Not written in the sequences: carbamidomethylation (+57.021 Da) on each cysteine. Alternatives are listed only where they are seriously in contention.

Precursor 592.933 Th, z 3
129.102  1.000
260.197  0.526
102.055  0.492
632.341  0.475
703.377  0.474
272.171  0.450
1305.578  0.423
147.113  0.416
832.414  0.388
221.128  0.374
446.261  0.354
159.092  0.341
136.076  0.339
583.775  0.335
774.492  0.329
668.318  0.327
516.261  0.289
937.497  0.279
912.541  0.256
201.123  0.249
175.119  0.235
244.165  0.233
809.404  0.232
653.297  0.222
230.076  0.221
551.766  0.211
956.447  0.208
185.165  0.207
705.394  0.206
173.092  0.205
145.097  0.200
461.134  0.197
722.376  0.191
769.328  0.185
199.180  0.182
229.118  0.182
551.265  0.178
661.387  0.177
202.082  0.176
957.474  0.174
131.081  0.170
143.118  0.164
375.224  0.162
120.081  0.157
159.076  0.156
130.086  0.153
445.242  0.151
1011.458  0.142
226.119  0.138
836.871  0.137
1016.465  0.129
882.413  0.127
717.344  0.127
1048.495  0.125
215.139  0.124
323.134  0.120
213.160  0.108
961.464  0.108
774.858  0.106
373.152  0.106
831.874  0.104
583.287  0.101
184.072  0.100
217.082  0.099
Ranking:
1. NDNKPCSEEAWADLK, probability 0.99
Elemental formula: C74H113N21O28S | Calculated mass: 1775.7785 Da | Share of listed intensity explained: 42% | Bond coverage: 13 of 14 | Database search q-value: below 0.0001 | Measured neutral mass: 1775.777 Da
Fragment matches: {"102.055": "E immonium", "129.102": "y1-H2O+", "130.086": "y1-NH3+", "147.113": "y1+", "159.092": "W immonium", "202.082": "a2+", "230.076": "b2+", "260.197": "y2+", "373.152": "internal WAD", "375.224": "y3+", "446.261": "y4+", "632.341": "y5+", "653.297": "y11++", "703.377": "y6+", "717.344": "y12++", "831.874": "y14++", "832.414": "y7+", "961.464": "y8+", "1048.495": "y9+", "1305.578": "y11+"}

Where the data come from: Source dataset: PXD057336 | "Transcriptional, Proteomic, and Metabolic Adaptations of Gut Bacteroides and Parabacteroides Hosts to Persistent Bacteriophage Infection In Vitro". Proteolysis: trypsin. The fragmentation method was HCD, and the measurements were made on Orbitrap Exploris 480.